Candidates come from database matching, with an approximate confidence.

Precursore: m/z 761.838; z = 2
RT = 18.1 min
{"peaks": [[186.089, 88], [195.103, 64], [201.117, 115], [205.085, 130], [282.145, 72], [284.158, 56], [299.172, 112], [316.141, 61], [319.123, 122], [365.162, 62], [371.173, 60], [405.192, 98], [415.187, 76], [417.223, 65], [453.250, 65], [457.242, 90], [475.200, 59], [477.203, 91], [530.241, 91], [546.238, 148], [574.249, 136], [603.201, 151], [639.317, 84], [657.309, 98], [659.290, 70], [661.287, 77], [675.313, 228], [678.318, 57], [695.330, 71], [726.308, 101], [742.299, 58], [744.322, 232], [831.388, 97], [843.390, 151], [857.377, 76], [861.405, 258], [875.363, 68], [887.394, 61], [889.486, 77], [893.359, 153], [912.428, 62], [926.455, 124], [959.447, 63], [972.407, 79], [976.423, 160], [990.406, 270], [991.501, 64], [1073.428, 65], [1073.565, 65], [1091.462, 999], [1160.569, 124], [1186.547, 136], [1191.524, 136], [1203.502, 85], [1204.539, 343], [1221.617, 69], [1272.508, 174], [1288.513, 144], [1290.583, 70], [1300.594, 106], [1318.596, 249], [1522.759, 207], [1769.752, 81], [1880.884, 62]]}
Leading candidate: TPPSYESVDDINAD (almost certain)
Modifications: none | Molecular formula: C64H95N15O28 | Calculated monoisotopic mass: 1521.6471 Da | Share of listed intensity explained: 52% | Cleavages seen: 7 of 13
Peak identities: b10 (1091.462), b11 (1204.539), b8 (861.405), b12 (1318.596), b7-H2O (744.322), b6 (675.313), b9 (976.423), b8-H2O (843.390), b5 (546.238), int(PPSYE) (574.249), b11-H2O (1186.547), y2 (205.085), y3 (319.123), int(INA) (299.172), b12-H2O (1300.594), b6-H2O (657.309), int(PSYE) (477.203), int(NA) (186.089), int(PPSYES) (661.287), y4-NH3 (415.187), int(PPS) (282.145), a12 (1290.583), b10-H2O (1073.428)

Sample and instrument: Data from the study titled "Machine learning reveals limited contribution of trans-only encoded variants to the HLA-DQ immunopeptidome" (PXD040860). Species of origin: Homo sapiens. Recorded for this sample: run type: fraction series; strain: IHW09063; material: HLA-homozygous B lymphoblastoid cells; medium: RPMI with 15% fetal bovine serum and sodium pyruvate; extract: HLA-DQ-bound peptides (SPVL3 antibody affinity eluate); fraction: RP-HPLC fraction 19. Take into account that no protease digestion was applied to these peptides. Tandem mass spectra were obtained on TripleTOF 5600.